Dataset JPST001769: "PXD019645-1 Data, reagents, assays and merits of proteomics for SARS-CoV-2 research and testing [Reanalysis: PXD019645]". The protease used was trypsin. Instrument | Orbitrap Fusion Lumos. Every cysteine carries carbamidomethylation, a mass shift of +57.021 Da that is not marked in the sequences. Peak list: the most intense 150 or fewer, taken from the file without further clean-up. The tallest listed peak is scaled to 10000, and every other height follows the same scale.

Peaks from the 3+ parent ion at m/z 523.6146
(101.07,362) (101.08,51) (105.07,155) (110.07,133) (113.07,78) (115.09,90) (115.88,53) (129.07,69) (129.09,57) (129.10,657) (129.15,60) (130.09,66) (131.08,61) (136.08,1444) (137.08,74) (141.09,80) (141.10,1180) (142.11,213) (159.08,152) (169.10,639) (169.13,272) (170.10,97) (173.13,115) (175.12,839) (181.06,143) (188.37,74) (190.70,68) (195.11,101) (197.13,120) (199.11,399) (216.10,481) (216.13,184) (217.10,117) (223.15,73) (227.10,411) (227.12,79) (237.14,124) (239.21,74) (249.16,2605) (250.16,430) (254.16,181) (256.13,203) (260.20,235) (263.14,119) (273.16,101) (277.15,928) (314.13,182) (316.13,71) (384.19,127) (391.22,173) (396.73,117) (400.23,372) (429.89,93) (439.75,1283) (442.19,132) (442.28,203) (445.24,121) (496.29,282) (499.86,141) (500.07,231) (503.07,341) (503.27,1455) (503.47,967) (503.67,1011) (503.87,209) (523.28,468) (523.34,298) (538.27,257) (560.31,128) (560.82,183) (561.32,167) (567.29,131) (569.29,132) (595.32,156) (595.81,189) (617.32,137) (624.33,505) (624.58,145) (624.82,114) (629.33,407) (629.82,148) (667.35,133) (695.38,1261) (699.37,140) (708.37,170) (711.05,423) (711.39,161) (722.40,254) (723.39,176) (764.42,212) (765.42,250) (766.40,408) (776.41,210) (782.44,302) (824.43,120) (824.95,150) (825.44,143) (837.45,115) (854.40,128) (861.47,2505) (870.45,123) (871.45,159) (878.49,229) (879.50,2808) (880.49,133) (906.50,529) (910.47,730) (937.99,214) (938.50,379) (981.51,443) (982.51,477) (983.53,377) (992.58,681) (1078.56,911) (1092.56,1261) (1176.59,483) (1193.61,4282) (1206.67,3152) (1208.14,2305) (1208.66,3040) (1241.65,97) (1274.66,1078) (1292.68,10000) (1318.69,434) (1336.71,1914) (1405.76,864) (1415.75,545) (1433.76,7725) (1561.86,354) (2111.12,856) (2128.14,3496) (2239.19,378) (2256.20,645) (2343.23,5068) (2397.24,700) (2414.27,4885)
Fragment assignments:
H immonium 110.07
Y immonium 136.08
Y immonium iso1 137.08
y1 175.12
a2 249.16
a2 iso1 250.16
b2 277.15
y7^2+ 396.73
y4 442.28
y8-NH3^2+ 445.24
y10-NH3^2+ 538.27
y8 906.50
y10 1092.56
y11-NH3 1176.59
y11 1193.61
y12-H2O 1274.66
y12 1292.68
y13 1405.76
Peptide call: YIVTGENGHRPAVR - very strong, 99%
Monoisotopic mass: 1567.8219 Da
Mass error: +0.0 ppm
Intensity explained: 27%
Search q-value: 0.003